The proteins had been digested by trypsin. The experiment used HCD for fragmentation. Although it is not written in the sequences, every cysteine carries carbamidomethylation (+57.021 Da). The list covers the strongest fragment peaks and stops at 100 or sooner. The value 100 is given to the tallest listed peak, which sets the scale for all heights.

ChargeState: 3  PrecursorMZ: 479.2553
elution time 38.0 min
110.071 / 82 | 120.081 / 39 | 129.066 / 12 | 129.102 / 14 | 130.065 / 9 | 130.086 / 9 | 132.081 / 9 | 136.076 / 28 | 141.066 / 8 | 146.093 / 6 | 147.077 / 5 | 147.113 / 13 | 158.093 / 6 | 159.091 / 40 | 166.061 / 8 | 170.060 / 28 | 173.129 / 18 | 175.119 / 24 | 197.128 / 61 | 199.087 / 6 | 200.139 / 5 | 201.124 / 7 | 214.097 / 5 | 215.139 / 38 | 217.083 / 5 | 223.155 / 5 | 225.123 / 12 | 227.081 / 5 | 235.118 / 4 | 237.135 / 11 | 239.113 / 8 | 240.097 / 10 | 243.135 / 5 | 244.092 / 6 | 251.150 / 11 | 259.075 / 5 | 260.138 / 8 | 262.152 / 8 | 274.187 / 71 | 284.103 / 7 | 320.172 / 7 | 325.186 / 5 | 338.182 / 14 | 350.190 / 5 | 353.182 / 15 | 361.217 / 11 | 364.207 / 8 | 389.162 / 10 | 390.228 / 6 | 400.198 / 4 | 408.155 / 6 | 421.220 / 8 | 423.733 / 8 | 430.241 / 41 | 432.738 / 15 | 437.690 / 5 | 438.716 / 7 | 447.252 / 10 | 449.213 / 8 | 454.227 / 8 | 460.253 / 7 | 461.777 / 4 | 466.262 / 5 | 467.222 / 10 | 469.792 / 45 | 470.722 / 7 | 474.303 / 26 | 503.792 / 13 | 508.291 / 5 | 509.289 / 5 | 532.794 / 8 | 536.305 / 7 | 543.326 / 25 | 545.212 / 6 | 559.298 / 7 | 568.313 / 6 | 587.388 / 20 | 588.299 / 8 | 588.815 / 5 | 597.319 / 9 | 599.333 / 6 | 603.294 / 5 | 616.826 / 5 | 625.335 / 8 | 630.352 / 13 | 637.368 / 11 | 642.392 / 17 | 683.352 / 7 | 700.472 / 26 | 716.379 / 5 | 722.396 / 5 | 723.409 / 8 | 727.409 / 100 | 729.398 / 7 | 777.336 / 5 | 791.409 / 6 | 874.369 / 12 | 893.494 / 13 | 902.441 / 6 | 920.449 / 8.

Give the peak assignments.
y_1+ +R (175.119) | y_4+ +PTG (430.241) | y_5+ +I (543.326) | y_6+ +V (642.392) | y_7++ +H (390.228) | y_9+ +GG (893.494) | y_9++ (447.252) | y_10++ +L (503.792) | y_11++ +E (568.313) | y_12++ +N (625.335) | y_1-NH3+ (158.093) | y_12-NH3++ (616.826) | b_2-NH3+ (284.103) | b_7-NH3+ (777.336) | imm H (110.071) | imm W (159.091)

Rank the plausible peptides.
  WNELGGHVIPTGR - strong